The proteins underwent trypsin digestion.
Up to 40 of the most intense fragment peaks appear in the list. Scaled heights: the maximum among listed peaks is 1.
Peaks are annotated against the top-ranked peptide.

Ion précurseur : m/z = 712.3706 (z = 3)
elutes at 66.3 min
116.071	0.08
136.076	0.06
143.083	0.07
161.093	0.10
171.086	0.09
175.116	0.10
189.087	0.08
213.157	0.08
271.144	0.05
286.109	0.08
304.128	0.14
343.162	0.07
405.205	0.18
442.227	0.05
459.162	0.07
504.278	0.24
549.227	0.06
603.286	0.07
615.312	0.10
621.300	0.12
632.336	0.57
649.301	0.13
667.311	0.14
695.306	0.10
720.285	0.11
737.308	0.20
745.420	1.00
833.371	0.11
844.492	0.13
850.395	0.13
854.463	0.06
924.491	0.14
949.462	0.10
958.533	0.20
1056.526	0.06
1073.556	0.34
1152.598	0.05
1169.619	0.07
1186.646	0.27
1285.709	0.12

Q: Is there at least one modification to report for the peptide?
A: Nope.

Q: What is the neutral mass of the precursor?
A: Neutral mass: 2134.090 Da; formula: (m/z − 1.00728) × 3.

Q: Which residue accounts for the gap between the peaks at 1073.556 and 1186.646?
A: The two peaks differ by 113.090; this matches leucine or isoleucine (L/I), residue mass 113.084.

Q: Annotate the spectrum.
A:
136.076	imm. Y
161.093	a2
175.116	y1
189.087	b2
343.162	internal-LDN
405.205	y3
442.227	internal-VLDN
504.278	y4
615.312	y5-NH3
632.336	y5
720.285	b7-NH3
737.308	b7
745.420	y6
833.371	b8-NH3
844.492	y7
850.395	b8
949.462	b9
958.533	y8
1056.526	y9-NH3
1073.556	y9
1169.619	y10-NH3
1186.646	y10
1285.709	y11

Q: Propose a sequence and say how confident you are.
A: STDYGNVLVLDNVIQVTER (prob. 99%)

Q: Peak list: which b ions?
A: b2, b7, b8 and b9.